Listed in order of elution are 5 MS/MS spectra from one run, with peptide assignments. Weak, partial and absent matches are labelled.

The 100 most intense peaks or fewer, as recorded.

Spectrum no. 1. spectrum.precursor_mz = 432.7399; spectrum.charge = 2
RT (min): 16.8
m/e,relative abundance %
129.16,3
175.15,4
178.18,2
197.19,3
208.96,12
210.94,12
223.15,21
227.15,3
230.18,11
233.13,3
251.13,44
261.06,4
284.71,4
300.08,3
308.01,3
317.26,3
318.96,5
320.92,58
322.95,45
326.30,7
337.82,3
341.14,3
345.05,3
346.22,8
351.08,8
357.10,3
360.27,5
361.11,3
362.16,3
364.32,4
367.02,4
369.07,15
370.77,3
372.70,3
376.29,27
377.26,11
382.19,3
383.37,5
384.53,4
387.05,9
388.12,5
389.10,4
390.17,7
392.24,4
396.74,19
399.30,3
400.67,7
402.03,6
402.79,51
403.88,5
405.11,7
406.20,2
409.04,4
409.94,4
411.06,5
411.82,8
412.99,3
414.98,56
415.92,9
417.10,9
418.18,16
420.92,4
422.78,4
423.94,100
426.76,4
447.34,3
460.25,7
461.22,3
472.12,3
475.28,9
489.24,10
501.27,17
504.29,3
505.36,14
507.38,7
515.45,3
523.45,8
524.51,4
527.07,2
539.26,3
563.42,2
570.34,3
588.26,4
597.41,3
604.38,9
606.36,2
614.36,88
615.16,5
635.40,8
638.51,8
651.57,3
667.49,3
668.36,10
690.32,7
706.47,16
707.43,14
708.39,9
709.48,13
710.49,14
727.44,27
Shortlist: not identified
Observed mass: 863.465 Da

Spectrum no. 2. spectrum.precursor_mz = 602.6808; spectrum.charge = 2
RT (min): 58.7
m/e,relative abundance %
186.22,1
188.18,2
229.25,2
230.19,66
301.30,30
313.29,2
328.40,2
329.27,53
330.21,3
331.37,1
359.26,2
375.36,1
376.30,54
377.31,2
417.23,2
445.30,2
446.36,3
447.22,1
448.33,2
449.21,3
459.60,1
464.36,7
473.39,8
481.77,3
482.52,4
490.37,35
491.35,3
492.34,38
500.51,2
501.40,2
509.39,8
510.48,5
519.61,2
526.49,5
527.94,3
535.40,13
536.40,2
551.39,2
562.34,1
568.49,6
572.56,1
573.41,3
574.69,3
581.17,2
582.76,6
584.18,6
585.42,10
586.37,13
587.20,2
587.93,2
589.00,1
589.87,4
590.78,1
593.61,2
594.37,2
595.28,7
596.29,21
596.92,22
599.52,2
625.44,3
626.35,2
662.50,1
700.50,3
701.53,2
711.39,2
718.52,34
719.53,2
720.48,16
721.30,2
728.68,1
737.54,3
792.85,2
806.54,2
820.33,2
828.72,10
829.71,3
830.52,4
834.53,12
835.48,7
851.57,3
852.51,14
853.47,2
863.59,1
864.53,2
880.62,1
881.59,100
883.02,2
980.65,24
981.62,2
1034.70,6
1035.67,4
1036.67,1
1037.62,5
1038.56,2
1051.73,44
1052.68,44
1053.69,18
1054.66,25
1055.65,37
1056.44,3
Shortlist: unidentified
Observed mass: 1203.347 Da

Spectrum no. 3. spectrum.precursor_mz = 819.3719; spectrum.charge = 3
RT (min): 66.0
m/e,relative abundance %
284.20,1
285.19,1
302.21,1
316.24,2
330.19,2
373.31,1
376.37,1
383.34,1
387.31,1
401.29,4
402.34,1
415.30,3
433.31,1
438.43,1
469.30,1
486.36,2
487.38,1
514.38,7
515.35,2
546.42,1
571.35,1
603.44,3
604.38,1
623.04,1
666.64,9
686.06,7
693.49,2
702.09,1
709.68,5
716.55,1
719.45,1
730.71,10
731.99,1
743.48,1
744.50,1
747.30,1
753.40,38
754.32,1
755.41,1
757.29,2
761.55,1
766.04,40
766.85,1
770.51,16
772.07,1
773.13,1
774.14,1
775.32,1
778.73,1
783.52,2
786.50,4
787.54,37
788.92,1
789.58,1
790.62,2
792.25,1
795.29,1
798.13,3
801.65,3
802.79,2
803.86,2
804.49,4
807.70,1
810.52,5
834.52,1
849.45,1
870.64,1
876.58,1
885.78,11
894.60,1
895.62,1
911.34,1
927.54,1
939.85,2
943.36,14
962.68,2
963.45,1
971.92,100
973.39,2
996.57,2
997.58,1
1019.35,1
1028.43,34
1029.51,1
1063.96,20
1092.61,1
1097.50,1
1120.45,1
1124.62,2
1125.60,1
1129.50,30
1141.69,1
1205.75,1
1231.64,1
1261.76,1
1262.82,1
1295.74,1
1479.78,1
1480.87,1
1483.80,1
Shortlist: not identified
Observed mass: 2455.094 Da

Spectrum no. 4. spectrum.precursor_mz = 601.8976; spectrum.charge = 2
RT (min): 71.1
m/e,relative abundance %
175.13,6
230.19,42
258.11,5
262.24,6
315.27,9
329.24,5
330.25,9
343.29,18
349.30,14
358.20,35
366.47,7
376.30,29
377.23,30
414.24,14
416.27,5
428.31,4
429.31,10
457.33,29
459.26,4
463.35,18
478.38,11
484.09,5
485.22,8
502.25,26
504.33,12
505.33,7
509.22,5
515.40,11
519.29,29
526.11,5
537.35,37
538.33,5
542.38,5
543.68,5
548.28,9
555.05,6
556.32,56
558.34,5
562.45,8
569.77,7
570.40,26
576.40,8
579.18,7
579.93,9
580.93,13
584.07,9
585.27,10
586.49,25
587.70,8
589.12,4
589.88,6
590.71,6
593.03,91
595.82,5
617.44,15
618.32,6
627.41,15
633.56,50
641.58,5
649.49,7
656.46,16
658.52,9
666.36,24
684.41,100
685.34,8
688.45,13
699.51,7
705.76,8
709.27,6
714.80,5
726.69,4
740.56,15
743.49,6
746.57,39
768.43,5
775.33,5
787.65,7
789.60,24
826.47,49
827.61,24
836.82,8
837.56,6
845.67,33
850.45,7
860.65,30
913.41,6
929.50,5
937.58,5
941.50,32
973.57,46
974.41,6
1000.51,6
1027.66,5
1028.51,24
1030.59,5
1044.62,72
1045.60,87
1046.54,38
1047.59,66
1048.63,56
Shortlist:
- (+229.16)-QVLGLSK(+229.16) (80%)
Observed mass: 1201.781 Da
Assignments: 330.25: a1; 358.20: b1; 376.30: y1; 429.31: a2; 457.33: b2; 463.35: y2; 542.38: a3; 558.34: y3-H2O; 570.40: b3; 576.40: y3; 593.03: precursor-H2O^2; 627.41: b4; 633.56: y4; 740.56: b5; 746.57: y5; 845.67: y6

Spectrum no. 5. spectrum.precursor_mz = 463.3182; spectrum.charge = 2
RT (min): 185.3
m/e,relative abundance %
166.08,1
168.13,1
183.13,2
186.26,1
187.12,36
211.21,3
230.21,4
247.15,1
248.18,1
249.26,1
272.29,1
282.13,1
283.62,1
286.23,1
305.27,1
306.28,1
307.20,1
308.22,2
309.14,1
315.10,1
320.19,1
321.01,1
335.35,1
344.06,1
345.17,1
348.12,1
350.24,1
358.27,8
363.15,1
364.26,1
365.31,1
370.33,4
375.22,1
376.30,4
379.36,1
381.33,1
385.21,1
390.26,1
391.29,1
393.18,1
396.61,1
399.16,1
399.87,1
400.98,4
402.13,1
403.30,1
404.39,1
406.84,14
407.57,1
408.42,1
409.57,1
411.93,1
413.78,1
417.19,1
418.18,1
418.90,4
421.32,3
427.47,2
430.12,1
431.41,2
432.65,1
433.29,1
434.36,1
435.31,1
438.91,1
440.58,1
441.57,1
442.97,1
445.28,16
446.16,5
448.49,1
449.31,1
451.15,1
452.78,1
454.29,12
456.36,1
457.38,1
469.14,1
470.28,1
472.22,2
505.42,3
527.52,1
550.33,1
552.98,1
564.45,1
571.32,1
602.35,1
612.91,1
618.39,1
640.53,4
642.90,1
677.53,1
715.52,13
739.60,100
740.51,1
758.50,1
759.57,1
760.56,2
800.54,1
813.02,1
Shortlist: unknown
Observed mass: 924.622 Da

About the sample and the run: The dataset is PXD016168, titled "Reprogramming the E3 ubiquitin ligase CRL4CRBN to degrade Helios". The origin of the sample is Homo sapiens. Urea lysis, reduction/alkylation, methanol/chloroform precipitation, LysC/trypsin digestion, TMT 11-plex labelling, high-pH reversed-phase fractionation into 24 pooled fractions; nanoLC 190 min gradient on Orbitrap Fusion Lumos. Protein digestion was performed with trypsin. Fragmentation by CID; spectra measured on Orbitrap Fusion Lumos. Fragments were measured at unit resolution, so match them within 0.5 m/z.